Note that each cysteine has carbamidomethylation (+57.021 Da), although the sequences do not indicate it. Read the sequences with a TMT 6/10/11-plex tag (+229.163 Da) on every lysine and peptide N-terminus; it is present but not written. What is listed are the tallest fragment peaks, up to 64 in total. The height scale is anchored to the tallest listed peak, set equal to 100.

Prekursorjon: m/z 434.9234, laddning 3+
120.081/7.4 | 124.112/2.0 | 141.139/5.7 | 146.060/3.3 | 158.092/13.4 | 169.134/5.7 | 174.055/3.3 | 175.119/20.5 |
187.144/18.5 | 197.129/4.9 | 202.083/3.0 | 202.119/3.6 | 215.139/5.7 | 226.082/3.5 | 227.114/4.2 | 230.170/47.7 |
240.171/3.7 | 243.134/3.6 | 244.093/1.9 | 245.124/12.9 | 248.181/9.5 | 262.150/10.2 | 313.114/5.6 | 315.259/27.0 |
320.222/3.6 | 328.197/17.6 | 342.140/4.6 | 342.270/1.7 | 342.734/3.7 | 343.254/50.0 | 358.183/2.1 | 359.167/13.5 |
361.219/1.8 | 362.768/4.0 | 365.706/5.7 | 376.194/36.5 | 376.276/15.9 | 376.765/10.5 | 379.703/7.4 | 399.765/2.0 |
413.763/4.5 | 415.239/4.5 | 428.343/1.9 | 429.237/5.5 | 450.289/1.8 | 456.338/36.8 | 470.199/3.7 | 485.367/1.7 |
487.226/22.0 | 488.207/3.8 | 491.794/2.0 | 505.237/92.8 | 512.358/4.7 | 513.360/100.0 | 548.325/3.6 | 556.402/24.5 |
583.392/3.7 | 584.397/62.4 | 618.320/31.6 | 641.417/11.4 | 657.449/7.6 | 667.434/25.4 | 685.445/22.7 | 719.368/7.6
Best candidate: ILGATIENSR - 0.99
Mass error: -1.7 ppm
Explained intensity: 80%
Bonds covered: 9 of 9
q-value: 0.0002
Species: Homo sapiens
Order taken from the database: none
Annotated peaks: 158.092 [y1-NH3], 175.119 [y1], 187.144 [internal-TI-CO], 197.129 [internal-TI-H2O], 202.083 [internal-NS], 215.139 [internal-TI], 226.082 [internal-EN-H2O], 230.170 [intact tag], 243.134 [internal-IE], 244.093 [internal-EN], 245.124 [y2-NH3], 262.150 [y2], 315.259 [a1], 343.254 [b1], 358.183 [y3-H2O], 359.167 [y3-NH3], 376.194 [y3], 428.343 [a2], 456.338 [b2], 485.367 [a3], 487.226 [y4-H2O], 488.207 [y4-NH3], 505.237 [y4], 513.360 [b3], 556.402 [a4], 584.397 [b4], 618.320 [y5], 657.449 [a5], 667.434 [b5-H2O], 685.445 [b5], 719.368 [y6]

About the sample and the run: The sample was taken from Homo sapiens. Experimental condition: material: lung tissue; clinical group: never-smoker lung adenocarcinoma without EGFR or ALK alteration; extract: tryptic peptides, high-pH reversed-phase fraction, global proteome; fraction: 10. The sample was digested using trypsin. The instrument was Q Exactive, and the fragmentation method was HCD.